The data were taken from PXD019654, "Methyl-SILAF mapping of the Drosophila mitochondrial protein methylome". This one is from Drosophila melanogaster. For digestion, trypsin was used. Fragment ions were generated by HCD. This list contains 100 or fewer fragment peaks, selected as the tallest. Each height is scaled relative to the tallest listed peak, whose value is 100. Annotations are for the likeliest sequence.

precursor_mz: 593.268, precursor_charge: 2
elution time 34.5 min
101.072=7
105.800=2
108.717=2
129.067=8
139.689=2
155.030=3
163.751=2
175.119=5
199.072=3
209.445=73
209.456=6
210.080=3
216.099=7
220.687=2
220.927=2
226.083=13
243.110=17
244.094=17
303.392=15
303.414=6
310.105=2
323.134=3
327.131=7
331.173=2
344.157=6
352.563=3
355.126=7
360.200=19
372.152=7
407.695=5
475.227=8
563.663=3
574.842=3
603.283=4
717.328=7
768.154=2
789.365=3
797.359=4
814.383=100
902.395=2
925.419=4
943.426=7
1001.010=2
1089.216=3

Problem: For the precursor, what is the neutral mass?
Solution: It comes to 1184.521 Da, via (m/z − 1.00728) × 2.

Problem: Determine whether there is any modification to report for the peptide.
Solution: The answer is no.

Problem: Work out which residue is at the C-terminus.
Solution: Arginine (R)

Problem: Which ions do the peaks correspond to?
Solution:
* 175.119 = y1 +R
* 360.200 = y3 +GQ
* 475.227 = y4 +D
* 603.283 = y5 +Q
* 717.328 = y6 +N
* 814.383 = y7 +P
* 407.695 = y7++
* 943.426 = y8 +E
* 129.067 = b2 +GA
* 243.110 = b3 +N
* 372.152 = b4 +E
* 797.359 = y7-NH3
* 925.419 = y8-H2O
* 226.083 = b3-NH3
* 355.126 = b4-NH3
* 101.072 = a2
* 344.157 = a4
* 216.099 = int. NE-CO
* 244.094 = int. NE

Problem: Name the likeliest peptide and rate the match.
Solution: GANEPNQDGQR
How sure: 99%

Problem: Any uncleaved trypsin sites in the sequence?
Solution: None present.